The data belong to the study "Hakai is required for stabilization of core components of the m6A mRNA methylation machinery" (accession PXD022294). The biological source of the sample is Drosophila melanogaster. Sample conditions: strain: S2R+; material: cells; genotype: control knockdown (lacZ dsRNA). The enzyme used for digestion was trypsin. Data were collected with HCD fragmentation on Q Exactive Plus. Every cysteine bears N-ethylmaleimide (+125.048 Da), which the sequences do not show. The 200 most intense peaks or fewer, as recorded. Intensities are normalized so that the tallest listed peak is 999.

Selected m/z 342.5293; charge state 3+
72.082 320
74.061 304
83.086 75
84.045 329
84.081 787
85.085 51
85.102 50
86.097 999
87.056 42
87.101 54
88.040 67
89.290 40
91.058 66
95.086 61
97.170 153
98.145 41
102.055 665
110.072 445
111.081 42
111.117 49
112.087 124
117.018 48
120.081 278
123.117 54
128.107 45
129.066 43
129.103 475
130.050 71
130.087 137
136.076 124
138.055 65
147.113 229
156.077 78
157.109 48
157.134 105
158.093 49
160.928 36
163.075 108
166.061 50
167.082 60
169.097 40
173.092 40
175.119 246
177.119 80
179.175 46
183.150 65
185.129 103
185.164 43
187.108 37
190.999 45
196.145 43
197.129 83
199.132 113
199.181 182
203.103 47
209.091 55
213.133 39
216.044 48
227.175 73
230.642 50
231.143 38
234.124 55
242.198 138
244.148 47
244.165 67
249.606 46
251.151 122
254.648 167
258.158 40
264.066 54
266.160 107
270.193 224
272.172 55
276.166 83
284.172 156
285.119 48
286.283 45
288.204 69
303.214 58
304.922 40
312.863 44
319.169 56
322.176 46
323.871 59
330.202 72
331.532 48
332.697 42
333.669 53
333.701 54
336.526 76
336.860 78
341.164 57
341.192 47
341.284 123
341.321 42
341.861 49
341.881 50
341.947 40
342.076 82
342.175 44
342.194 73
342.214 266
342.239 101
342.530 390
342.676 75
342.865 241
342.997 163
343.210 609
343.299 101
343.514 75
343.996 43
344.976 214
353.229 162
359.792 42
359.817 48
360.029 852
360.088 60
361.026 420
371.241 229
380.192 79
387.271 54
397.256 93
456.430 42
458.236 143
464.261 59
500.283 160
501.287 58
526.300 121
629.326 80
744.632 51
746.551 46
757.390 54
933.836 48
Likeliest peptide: RITEELHK, probability 0.99
Explained intensity: 45%
Bond coverage: 6 of 7
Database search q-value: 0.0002
Protein: Spermathreecae, isoform F (sp3, Q0KI33)
Residues: 190-197
Taxon: Drosophila melanogaster
Precursor neutral mass: 1024.566 Da
Marked peaks:
86.097 imm L/I
84.081 imm K-NH3
102.055 imm E
129.103 y1-H2O+
110.072 imm H
342.530 precursor+++
84.045 imm E-H2O
74.061 y1++
342.865 precursor+++ M+1
147.113 y1+
371.241 b3+
270.193 b2+
254.648 y4-H2O++
353.229 b3-H2O+
500.283 b4+
284.172 y2+
242.198 a2+
130.087 y1-NH3+
112.087 imm R-NH3
526.300 y4+
199.132 y3++
266.160 y2-H2O+
397.256 y3+
177.119 b3-H2O++
629.326 b5+
380.192 int ELH
336.860 precursor-H2O+++ M+1
336.526 precursor-H2O+++
501.287 b4+ M+1
319.169 y5-H2O++
87.101 imm L/I M+1
85.085 imm K-NH3 M+1